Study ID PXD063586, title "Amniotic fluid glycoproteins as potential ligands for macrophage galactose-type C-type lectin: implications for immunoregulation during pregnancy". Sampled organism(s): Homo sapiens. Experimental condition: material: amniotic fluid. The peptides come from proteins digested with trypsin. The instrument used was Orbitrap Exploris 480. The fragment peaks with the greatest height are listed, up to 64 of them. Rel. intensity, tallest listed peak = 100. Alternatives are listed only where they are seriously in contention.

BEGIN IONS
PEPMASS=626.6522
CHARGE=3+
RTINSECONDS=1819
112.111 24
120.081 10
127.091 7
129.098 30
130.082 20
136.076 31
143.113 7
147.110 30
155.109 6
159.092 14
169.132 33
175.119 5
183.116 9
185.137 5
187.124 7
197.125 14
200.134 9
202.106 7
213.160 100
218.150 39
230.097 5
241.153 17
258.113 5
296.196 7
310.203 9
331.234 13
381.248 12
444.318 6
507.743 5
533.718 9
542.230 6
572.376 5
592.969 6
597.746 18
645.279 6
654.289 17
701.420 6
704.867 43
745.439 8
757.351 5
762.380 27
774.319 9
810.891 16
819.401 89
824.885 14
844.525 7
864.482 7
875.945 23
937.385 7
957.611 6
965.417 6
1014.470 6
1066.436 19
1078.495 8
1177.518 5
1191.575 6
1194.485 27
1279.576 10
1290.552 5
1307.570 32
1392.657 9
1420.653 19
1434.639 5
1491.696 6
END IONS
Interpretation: [Delta:H(2)C(2)]-TLNDMRQEYEQLIAK
Certainty: tentative, 60%
Measured neutral mass: 1876.935 Da
Ion assignments: 136.076 [imm Y], 213.160 [a2+], 218.150 [y2+], 241.153 [b2+], 331.234 [y3+], 444.318 [y4+], 507.743 [b8++], 572.376 [y5+], 645.279 [b10-NH3++], 701.420 [y6+], 704.867 [y11++], 762.380 [y12++], 810.891 [y13-NH3++], 819.401 [y13++], 864.482 [y7+], 875.945 [y14++], 1014.470 [b8+], 1434.639 [b11+]